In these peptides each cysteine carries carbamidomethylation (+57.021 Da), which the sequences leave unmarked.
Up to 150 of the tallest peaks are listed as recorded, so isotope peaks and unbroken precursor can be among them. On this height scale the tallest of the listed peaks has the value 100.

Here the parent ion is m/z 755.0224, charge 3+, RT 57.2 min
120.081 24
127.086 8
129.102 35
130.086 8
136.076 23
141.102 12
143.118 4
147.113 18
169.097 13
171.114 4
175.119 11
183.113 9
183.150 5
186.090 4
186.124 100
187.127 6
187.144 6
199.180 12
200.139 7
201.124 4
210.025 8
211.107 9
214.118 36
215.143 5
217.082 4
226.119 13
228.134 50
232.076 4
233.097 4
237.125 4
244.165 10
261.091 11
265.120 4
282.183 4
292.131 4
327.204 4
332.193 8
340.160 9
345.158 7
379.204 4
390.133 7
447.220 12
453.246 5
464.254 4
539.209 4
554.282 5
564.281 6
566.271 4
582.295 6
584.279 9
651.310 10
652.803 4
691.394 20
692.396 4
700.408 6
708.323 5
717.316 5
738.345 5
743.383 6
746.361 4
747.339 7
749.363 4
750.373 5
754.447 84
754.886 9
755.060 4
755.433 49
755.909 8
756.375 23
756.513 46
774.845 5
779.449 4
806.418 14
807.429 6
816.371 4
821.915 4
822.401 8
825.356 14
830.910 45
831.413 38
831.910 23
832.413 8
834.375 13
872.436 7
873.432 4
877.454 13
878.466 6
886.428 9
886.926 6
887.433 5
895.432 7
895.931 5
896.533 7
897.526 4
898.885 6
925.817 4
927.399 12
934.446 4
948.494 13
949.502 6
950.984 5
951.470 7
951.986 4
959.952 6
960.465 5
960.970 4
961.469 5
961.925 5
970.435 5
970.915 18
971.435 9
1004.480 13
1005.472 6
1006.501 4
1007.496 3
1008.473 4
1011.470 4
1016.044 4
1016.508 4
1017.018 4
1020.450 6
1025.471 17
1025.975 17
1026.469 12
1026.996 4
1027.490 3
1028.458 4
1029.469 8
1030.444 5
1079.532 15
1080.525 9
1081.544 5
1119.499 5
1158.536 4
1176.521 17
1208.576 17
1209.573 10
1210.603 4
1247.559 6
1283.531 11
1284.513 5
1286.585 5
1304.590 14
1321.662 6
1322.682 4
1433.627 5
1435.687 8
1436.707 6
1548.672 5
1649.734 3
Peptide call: NVMEEPQNLEMAADGRVTMK, 0.99
Modified residues: none
Molecular formula: C92H155N27O33S3
Calculated monoisotopic mass: 2262.0443 Da
Share of listed intensity explained: 36%
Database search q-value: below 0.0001
From protein: Biotinidase (A0A8C4ELY3)
Protein positions: 491-510
Species: Dicentrarchus labrax
Neutral mass: 2262.045 Da
Residues whose order the peaks leave open: N1-V2, P6-N8, G15-V17, T18-M19
Assigned peaks: 129.102 y1-H2O, 130.086 y1-NH3, 147.113 y1, 186.124 a2, 187.127 a2 13C, 214.118 b2, 340.160 internal PQN, 345.158 b3, 379.204 y3, 390.133 internal MEE, 453.246 internal PQNL, 691.394 y6, 692.396 y6 13C, 806.418 y7, 822.401 y15-NH3++, 830.910 y15++, 831.413 y15++ 13C, 831.910 y15++ 13C2, 832.413 y15++ 13C3, 877.454 y8, 886.428 y16-H2O++, 886.926 y16-H2O++ 13C, 887.433 y16-H2O++ 13C2, 895.432 y16++, 895.931 y16++ 13C, 948.494 y9, 949.502 y9 13C, 959.952 y17++, 1025.471 y18++, 1025.975 y18++ 13C, 1026.469 y18++ 13C2, 1079.532 y10, 1208.576 y11, 1209.573 y11 13C, 1321.662 y12

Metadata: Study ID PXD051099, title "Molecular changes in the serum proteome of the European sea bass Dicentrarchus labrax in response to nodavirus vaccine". The sample was obtained from Dicentrarchus labrax. Conditions of this sample: material: blood serum. Proteolysis was carried out with trypsin. What were the spectra measured on? Orbitrap Exploris 480.